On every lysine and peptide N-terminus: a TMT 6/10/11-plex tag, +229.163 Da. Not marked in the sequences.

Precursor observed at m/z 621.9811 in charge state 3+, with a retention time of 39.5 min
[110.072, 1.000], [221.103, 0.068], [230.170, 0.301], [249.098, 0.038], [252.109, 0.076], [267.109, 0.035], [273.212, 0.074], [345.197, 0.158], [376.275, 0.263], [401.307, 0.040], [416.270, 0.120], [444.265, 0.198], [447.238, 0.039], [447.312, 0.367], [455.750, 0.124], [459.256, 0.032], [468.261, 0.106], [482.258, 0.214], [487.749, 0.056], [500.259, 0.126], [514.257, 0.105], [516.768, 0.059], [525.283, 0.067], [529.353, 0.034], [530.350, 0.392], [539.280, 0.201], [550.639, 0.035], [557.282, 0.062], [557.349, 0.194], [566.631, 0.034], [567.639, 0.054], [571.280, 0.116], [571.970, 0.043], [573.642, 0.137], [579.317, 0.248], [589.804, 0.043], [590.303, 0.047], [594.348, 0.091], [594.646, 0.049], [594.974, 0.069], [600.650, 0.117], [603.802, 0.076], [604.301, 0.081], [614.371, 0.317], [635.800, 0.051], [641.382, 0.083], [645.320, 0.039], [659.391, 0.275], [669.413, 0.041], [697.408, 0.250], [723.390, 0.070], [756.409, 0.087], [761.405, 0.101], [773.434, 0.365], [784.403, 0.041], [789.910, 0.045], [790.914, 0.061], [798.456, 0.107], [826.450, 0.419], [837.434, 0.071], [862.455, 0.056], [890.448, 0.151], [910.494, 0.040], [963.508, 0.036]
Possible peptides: {"DVLGM[Oxidation]EHNEM[Oxidation]AK": "99%"}
Mods: oxidation on M5 and oxidation on M10
Molecular formula: C72[13C]8H132N18[15N]2O26S2
Calculated mass: 1862.9272 Da
Precursor error: -3.1 ppm
Explained intensity: 70%
Bond coverage: 11 of 11
Protein's organism: Equus caballus
Annotation:
[110.072, 1.000] (Imm-H), [221.103, 0.068] (unassigned), [230.170, 0.301] (whole tag), [249.098, 0.038] (internal EH-H2O), [252.109, 0.076] (internal HN), [267.109, 0.035] (internal EH), [273.212, 0.074] (unassigned), [345.197, 0.158] (b1), [376.275, 0.263] (y1), [401.307, 0.040] (unassigned), [416.270, 0.120] (a2), [444.265, 0.198] (b2), [447.238, 0.039] (unassigned), [447.312, 0.367] (y2), [455.750, 0.124] (y6-CH4SO++), [459.256, 0.032] (unassigned), [468.261, 0.106] (unassigned), [482.258, 0.214] (unassigned), [487.749, 0.056] (y6++), [500.259, 0.126] (unassigned), [514.257, 0.105] (b7++), [516.768, 0.059] (unassigned), [525.283, 0.067] (unassigned), [529.353, 0.034] (a3), [530.350, 0.392] (y3-CH4SO), [539.280, 0.201] (unassigned), [550.639, 0.035] (unassigned), [557.282, 0.062] (unassigned), [557.349, 0.194] (b3), [566.631, 0.034] (unassigned), [567.639, 0.054] (unassigned), [571.280, 0.116] (b8++), [571.970, 0.043] (unassigned), [573.642, 0.137] (unassigned), [579.317, 0.248] (unassigned), [589.804, 0.043] (unassigned), [590.303, 0.047] (unassigned), [594.348, 0.091] (y3), [594.646, 0.049] (unassigned), [594.974, 0.069] (unassigned), [600.650, 0.117] (prec-CH4SO+++), [603.802, 0.076] (unassigned), [604.301, 0.081] (unassigned), [614.371, 0.317] (b4), [635.800, 0.051] (b9++), [641.382, 0.083] (unassigned), [645.320, 0.039] (unassigned), [659.391, 0.275] (y4-CH4SO), [669.413, 0.041] (unassigned), [697.408, 0.250] (b5-CH4SO), [723.390, 0.070] (y4), [756.409, 0.087] (unassigned), [761.405, 0.101] (b5), [773.434, 0.365] (y5-CH4SO), [784.403, 0.041] (unassigned), [789.910, 0.045] (unassigned), [790.914, 0.061] (unassigned), [798.456, 0.107] (unassigned), [826.450, 0.419] (b6-CH4SO), [837.434, 0.071] (y5), [862.455, 0.056] (a6), [890.448, 0.151] (b6), [910.494, 0.040] (y6-CH4SO), [963.508, 0.036] (b7-CH4SO)

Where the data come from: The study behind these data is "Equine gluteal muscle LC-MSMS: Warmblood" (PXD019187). The sample derives from Equus caballus. Sample conditions: strain: Warmblood; material: gluteus medius muscle; mixed groups: myofibrillar myopathy and control horses in one TMT10 set; extract: RIPA buffer protein extract, tryptic peptides. Proteolysis: trypsin. For these measurements the instrument was Q Exactive HF.